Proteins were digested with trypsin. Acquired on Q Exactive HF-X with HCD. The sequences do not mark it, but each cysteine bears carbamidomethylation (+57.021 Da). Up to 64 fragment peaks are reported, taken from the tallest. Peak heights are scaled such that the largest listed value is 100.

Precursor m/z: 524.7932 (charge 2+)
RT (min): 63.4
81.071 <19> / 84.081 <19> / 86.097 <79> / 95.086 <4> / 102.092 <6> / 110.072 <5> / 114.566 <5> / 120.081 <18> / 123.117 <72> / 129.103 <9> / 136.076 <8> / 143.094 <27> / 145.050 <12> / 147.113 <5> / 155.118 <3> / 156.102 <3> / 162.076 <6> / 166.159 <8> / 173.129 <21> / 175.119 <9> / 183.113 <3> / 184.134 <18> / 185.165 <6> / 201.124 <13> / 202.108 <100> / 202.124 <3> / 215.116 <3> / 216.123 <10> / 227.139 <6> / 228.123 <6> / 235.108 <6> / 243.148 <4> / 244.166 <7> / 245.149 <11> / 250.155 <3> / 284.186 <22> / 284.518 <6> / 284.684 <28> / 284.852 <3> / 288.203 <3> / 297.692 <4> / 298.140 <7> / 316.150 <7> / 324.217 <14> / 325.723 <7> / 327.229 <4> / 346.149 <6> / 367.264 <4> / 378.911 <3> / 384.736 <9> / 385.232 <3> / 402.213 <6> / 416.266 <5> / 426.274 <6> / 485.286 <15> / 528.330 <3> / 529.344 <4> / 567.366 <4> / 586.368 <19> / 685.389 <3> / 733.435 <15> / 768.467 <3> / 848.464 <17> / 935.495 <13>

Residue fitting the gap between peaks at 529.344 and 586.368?
Subtraction gives 57.024, which matches the residue mass of glycine (G) (57.021).

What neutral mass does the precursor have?
Neutral mass: 1047.572 Da; formula: (m/z − 1.00728) × 2.

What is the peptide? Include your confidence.
ISDFGIQLR
How sure: 0.99
Close rivals: none

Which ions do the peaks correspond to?
m/z 86.097: immonium L/I
m/z 120.081: immonium F
m/z 173.129: a2
m/z 175.119: y1
m/z 183.113: b2-H2O
m/z 201.124: b2
m/z 288.203: y2
m/z 298.140: b3-H2O
m/z 316.150: b3
m/z 416.266: y3
m/z 529.344: y4
m/z 586.368: y5
m/z 733.435: y6
m/z 848.464: y7
m/z 935.495: y8

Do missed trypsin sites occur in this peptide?
None.

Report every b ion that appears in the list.
b2 and b3.

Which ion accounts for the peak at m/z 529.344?
The annotation at m/z 529.344 is y4, which stands for the last 4 residues (IQLR), charge 1+.